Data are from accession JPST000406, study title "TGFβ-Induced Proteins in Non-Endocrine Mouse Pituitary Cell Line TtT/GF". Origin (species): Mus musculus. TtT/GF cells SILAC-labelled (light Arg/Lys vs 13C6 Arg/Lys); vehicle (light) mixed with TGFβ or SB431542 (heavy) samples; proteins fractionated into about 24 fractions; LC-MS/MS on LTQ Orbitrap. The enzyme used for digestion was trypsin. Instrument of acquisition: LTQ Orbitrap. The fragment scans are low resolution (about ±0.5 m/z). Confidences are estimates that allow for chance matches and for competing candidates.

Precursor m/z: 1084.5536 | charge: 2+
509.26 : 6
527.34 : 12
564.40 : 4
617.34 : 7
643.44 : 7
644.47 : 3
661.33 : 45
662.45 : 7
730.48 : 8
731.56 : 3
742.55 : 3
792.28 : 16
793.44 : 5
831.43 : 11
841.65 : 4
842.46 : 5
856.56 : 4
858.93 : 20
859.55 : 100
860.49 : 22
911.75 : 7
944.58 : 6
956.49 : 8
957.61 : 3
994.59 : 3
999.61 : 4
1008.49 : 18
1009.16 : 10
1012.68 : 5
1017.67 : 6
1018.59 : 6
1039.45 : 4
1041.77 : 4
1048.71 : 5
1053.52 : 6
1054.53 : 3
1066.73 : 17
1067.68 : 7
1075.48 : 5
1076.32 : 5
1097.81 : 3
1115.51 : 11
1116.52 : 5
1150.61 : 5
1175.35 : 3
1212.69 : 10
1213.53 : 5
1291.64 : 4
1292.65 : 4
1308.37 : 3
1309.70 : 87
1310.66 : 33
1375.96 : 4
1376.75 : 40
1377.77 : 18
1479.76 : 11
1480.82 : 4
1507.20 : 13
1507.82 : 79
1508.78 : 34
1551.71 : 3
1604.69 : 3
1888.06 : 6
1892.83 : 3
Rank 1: GGR(+6.02)PNEIEPPPPEMPPWQK(+6.02)
ID confidence: 0.99
Formula: C85[13C]12H146N26O28S
Monoisotopic mass: 2167.0923 Da
Precursor mass error: +0.2 ppm
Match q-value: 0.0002
Measured neutral mass: 2167.093 Da
Order not fixed by the main ion series: G1-E6, P12-E13, P16-W17
Matched peaks: 564.40 y4, 661.33 y5, 792.28 y6, 1018.59 y8, 1115.51 y9, 1212.69 y10, 1309.70 y11, 1551.71 y13, 617.34 b6, 730.48 b7, 859.55 b8, 956.49 b9, 1053.52 b10, 527.34 b10++, 1150.61 b11, 1376.75 b13, 1507.82 b14, 1604.69 b15, 1888.06 b17, 1008.49 b18++, 643.44 y5-H2O, 1291.64 y11-H2O, 1292.65 y11-NH3, 842.46 b8-NH3, 831.43 a8, 1479.76 a14, 662.45 y5 isotope, 731.56 b7 isotope, 793.44 y6 isotope, 860.49 b8 isotope, 957.61 b9 isotope, 1054.53 b10 isotope, 1116.52 y9 isotope, 1213.53 y10 isotope, 1310.66 y11 isotope, 1377.77 b13 isotope, 1508.78 b14 isotope